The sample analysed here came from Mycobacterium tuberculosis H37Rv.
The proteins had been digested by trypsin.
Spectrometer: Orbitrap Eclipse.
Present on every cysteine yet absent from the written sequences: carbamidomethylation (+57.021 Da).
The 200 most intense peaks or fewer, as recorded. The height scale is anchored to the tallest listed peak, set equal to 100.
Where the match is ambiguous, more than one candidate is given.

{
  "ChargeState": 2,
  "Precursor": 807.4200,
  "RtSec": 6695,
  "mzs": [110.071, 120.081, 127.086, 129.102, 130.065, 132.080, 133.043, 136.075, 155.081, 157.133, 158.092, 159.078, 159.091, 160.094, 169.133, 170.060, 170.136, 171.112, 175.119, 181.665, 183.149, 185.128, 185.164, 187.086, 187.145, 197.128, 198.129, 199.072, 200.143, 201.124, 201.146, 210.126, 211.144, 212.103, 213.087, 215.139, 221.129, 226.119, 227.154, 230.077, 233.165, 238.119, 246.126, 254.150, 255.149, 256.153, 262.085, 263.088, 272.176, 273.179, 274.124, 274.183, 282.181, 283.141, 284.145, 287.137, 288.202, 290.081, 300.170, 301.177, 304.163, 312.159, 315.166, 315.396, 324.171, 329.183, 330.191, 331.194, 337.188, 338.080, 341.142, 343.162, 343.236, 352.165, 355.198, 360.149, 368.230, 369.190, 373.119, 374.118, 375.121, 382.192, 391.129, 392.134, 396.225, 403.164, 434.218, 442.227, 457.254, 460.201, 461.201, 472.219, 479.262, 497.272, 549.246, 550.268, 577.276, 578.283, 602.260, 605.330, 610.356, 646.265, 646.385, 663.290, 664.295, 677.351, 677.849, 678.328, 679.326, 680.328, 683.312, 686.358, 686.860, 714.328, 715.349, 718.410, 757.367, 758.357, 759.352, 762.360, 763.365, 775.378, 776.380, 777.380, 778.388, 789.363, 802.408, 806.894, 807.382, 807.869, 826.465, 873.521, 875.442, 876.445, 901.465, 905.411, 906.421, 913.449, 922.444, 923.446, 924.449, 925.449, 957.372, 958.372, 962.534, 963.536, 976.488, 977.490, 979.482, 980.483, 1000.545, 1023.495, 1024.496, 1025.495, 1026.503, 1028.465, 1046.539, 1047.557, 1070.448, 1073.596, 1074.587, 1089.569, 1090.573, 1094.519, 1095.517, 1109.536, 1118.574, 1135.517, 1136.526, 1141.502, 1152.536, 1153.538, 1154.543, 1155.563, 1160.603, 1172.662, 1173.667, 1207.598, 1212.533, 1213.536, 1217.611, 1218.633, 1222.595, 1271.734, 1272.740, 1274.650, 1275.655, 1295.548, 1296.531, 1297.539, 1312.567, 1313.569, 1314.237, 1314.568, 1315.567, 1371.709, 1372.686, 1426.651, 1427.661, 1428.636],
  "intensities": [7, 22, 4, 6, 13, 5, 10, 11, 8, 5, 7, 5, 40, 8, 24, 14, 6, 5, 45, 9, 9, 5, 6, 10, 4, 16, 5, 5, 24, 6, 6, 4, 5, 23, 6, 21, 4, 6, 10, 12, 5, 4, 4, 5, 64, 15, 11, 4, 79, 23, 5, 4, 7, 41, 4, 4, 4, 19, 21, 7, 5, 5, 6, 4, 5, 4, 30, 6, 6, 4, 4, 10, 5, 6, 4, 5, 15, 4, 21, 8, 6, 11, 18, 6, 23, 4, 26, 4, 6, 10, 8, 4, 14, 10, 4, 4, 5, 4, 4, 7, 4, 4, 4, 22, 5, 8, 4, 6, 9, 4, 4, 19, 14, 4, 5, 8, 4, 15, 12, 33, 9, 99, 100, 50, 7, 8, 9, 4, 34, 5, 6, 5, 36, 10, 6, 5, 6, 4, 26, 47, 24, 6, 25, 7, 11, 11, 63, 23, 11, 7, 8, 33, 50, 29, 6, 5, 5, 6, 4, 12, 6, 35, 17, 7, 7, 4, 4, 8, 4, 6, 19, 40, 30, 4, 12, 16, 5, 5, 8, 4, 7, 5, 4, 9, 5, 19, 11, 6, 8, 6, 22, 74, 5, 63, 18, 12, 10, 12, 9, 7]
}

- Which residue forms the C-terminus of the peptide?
  R (arginine).

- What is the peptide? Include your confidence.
  ELPGGALTLVNDAGMR, probability 99%

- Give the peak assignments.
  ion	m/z
y1-NH3	158.092
y1	175.119
a2	215.139
y4	434.218
y5	549.246
y6-NH3	646.265
y6	663.290
y6 iso1	664.295
y14-H2O++	677.351
y14-H2O++ iso1	677.849
y14++	686.358
y14++ iso1	686.860
y7	762.360
y7 iso1	763.365
y8	875.442
y8 iso1	876.445
y9	976.488
y9 iso1	977.490
y10	1089.569
y10 iso1	1090.573
y11	1160.603
y12	1217.611
y13	1274.650
y13 iso1	1275.655
y14	1371.709
Another precursor seems to contribute: WLCETFPTCLER (2+, m/z 806.37): b2 300.170, y2 304.163, b3 460.201, y4 577.276, y5 678.328, y6 775.378, y7 922.444, y8 1023.495, y9 1152.536, y10 1312.567